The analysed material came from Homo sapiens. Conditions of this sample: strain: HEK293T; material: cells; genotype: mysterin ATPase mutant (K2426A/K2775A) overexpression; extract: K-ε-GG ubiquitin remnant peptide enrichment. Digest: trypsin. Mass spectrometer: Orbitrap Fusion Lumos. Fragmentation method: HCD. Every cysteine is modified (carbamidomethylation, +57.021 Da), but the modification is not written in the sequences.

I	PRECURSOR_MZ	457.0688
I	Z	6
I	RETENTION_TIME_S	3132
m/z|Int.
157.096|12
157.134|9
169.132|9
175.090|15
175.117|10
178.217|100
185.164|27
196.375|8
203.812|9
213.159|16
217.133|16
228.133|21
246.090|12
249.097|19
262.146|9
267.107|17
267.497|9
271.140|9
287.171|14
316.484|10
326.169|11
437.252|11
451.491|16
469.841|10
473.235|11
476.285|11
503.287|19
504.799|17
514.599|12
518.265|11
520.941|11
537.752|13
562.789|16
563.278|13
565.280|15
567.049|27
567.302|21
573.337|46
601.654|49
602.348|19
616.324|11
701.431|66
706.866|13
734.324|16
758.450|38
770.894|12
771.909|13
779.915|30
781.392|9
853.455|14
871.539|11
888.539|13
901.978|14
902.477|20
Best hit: GVAMNPVEHPFGGGNHQHIGKPSTIR
Confidence: fairly high
PTMs: none | Molecular formula: C119H185N39O34S | Calculated monoisotopic mass: 2736.3667 Da | Precursor error: +0.9 ppm | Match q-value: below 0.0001 | From protein: Large ribosomal subunit protein uL2 (RPL8, P62917) | Location: 201-226 | Taxon: Homo sapiens
Explained peaks: 157.096 b2, 175.117 y1, 228.133 b3, 287.171 y5++, 326.169 internal PVE, 476.285 y4, 504.799 y9++, 573.337 y5, 601.654 y17+++, 701.431 y6, 758.450 y7, 770.894 y15-H2O++, 779.915 y15++, 853.455 y16++, 871.539 y8, 901.978 y17++, 902.477 y17++ isotope